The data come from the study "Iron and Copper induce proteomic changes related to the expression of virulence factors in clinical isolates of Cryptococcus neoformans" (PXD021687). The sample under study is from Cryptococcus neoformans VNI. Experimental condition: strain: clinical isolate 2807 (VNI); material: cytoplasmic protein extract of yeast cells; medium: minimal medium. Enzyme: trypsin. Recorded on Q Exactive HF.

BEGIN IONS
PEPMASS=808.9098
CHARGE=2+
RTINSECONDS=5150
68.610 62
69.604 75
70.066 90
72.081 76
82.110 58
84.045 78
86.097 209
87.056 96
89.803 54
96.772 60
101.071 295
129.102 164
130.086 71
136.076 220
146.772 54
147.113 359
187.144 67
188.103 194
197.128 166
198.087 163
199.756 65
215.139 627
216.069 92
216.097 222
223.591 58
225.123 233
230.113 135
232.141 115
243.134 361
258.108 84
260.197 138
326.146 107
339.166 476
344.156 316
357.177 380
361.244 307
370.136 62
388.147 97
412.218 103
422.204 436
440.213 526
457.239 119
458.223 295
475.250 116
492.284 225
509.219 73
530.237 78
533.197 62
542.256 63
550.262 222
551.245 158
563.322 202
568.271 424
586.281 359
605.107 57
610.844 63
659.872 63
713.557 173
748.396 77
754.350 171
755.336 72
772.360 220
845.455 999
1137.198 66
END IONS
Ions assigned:
ion	m/z
y1 +K	147.113
y2 +L	260.197
y3 +T	361.244
y4 +M	492.284
y5 +A	563.322
y7 +GQ	748.396
y8 +P	845.455
b2 +EI	243.134
b3 +N	357.177
b4 +T	458.223
b5 +Q	586.281
b6 +W	772.360
y1-H2O	129.102
y1-NH3	130.086
b2-H2O	225.123
b3-H2O	339.166
b4-H2O	440.213
b5-H2O	568.271
b6-H2O	754.350
b6-NH3	755.336
a2	215.139
int. NT-CO	188.103
int. NT-H2O	198.087
int. NT	216.097
int. TQ	230.113
int. NTQ-H2O	326.146
int. NTQ	344.156
int. INTQ	457.239
int. NTQW	530.237
imm. P	70.066
imm. E-H2O	84.045
imm. L/I	86.097
imm. N	87.056
imm. Q	101.071
ID: EINTQWPGQAMTLK
Chance of being right: 99%
Modifications: none
Formula: C71H113N19O22S
Calculated monoisotopic mass: 1615.8028 Da
Cleavages seen: 11 of 13
Protein match: Spermidine synthase (CNAG_03476, J9VTF4)
Position in protein: 17-30
Protein's organism: Cryptococcus neoformans
Observed mass: 1615.805 Da
Residues whose order the peaks leave open: E1-I2, G8-Q9